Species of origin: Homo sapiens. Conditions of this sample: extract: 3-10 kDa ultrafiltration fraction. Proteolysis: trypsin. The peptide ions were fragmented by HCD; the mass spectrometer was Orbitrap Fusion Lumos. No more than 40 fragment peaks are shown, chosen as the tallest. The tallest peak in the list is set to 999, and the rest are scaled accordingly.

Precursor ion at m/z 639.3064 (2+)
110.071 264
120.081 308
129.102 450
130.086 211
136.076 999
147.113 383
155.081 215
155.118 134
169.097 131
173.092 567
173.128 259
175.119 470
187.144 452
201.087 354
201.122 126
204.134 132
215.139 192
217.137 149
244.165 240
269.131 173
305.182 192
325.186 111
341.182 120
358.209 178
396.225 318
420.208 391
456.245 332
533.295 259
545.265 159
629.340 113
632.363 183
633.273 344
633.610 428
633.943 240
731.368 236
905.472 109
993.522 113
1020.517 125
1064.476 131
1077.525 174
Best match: AEGDSWVLN(+0.98)GTK
Confidence: 0.99
Molecular formula: C55H84N14O21; Theoretical neutral mass: 1276.5935 Da; Backbone bonds with an ion: 7 of 11; From protein: Short-chain specific acyl-CoA dehydrogenase, mitochondrial (ACADS, P16219); Location: 172-183; Taxon: Homo sapiens; Precursor neutral mass: 1276.598 Da
Assigned peaks: 129.102 (y1-H2O), 130.086 (y1-NH3), 147.113 (y1), 173.092 (a2), 201.087 (b2), 305.182 (y3), 420.208 (y4), 533.295 (y5), 632.363 (y6), 905.472 (y8), 1077.525 (y10)